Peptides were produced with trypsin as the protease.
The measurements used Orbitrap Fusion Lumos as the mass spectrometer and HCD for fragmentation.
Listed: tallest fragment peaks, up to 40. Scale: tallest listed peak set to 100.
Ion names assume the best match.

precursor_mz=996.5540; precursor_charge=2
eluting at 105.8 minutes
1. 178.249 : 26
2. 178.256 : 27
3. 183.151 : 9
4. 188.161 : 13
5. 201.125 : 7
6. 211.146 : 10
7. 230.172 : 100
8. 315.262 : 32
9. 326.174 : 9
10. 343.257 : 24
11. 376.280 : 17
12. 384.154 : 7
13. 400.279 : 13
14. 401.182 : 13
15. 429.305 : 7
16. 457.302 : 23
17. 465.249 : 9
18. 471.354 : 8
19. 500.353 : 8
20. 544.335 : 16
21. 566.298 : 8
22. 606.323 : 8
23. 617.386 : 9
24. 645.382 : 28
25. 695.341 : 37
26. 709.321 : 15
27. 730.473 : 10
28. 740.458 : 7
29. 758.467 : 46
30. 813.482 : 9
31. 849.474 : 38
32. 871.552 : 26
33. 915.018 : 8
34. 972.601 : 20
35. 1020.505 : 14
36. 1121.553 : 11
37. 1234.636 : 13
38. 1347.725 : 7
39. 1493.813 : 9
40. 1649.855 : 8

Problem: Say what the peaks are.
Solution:
- y_5, 695.341
- y_8, 1020.505
- y_9, 1121.553
- y_10, 1234.636
- y_11, 1347.725
- y_14, 1649.855
- b_1, 343.257
- b_2, 457.302
- b_3, 544.335
- b_4, 645.382
- b_5, 758.467
- b_6, 871.552
- b_7, 972.601
- b_13++, 849.474
- b_5-H2O, 740.458
- a_1, 315.262
- a_2, 429.305
- a_4, 617.386
- a_5, 730.473
- int(PL-CO), 183.151
- int(PL), 211.146
- int(PLD), 326.174
- int(DRE), 401.182
- intact tag, 230.172

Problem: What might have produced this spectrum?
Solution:
* [+229.1629]-LNSTLITPLDREDIY, probability 98%

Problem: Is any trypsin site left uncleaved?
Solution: Number missed: 1, directly after R11.

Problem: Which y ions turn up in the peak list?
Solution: y5, y8, y9, y10, y11 and y14.